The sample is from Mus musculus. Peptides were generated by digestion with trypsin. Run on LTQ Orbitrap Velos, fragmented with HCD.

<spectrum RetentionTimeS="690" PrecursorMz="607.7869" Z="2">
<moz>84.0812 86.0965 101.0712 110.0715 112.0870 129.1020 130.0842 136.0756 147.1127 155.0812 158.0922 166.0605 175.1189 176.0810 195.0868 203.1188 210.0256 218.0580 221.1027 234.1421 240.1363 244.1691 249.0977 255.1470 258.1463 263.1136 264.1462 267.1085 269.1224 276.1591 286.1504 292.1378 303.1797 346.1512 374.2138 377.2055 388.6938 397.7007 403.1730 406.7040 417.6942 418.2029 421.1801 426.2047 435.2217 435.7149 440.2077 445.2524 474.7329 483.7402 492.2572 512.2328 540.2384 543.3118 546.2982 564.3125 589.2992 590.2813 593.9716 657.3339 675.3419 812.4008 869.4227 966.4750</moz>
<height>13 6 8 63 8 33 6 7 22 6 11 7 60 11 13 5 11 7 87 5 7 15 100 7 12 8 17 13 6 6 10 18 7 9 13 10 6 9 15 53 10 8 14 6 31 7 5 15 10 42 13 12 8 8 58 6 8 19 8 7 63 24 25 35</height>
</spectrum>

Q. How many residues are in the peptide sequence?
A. A total of 11 residues.

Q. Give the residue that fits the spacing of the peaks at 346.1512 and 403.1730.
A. Spacing 57.0218 -> glycine (G), residue mass 57.0215.

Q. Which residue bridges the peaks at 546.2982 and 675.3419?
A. The gap comes to 129.0437. The residue that fits is glutamate (E), residue mass 129.0426.

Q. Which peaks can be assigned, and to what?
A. 101.0712 = immonium Q, 110.0715 = immonium H, 112.0870 = immonium R-NH3, 155.0812 = PG internal, 158.0922 = y_1-NH3, 175.1189 = y_1, 195.0868 = GH internal, 221.1027 = a_2, 249.0977 = b_2, 267.1085 = HE internal, 286.1504 = y_2-NH3, 292.1378 = HPG internal, 303.1797 = y_2, 346.1512 = b_3, 374.2138 = y_3, 397.7007 = y_7-H2O²⁺, 403.1730 = b_4, 406.7040 = y_7²⁺, 421.1801 = b_8²⁺, 426.2047 = y_8-H2O²⁺, 445.2524 = y_4, 474.7329 = y_9-H2O²⁺, 483.7402 = y_9²⁺, 512.2328 = a_5, 540.2384 = b_5, 546.2982 = y_5, 657.3339 = y_6-H2O, 675.3419 = y_6, 812.4008 = y_7, 869.4227 = y_8, 966.4750 = y_9

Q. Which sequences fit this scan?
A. [-17.0265]-QHPGHETAAQR - secure, 99%